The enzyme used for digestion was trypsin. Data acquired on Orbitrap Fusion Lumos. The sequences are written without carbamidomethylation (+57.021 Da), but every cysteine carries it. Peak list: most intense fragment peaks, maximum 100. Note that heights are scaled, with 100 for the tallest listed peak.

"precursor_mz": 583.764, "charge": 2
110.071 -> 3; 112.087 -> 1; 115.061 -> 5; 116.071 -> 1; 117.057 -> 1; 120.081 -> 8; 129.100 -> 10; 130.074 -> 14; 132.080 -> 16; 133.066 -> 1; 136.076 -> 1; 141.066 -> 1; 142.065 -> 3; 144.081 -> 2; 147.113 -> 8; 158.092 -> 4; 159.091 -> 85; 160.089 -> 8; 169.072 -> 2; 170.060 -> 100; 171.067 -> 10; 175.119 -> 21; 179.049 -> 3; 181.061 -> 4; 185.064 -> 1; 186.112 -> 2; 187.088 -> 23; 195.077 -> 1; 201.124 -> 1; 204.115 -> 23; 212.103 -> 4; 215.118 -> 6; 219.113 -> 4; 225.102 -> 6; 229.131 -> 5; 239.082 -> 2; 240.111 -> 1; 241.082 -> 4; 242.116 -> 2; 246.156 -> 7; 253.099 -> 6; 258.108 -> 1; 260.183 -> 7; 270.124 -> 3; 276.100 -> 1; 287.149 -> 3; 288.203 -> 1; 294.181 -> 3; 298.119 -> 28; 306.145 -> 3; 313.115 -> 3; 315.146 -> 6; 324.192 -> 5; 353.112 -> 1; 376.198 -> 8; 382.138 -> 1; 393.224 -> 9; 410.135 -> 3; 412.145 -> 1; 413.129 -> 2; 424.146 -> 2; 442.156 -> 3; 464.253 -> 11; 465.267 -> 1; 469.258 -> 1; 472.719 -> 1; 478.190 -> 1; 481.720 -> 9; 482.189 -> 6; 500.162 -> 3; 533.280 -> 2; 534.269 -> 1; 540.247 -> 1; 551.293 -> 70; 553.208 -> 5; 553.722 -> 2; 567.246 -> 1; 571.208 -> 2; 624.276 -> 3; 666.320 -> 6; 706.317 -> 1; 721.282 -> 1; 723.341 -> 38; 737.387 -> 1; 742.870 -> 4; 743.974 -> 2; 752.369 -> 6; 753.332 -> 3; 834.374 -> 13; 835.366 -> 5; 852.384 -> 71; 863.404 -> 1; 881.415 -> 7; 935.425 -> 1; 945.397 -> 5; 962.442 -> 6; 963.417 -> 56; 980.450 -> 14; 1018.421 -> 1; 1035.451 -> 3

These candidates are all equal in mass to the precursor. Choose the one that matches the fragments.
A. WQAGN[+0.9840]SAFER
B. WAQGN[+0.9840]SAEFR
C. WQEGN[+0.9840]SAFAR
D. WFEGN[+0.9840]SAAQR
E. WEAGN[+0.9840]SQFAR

Chosen: C (WQEGN[+0.9840]SAFAR). Number of matched b and y ions: 4 for A, 2 for B, 9 for C, 2 for D and 5 for E.

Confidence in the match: almost certain, 99%
What each peak is: 112.087 R-NH3 immonium, 120.081 F immonium, 158.092 y1-NH3, 159.091 W immonium, 175.119 y1, 219.113 internal AF, 229.131 y2-NH3, 246.156 y2, 258.108 internal QE, 287.149 a2, 298.119 b2-NH3, 306.145 internal SAF, 315.146 b2, 376.198 y3-NH3, 393.224 y3, 481.720 y9-H2O++, 533.280 y5-H2O, 534.269 y5-NH3, 551.293 y5, 666.320 y6, 706.317 y7-NH3, 723.341 y7, 834.374 y8-H2O, 852.384 y8, 963.417 y9-NH3, 980.450 y9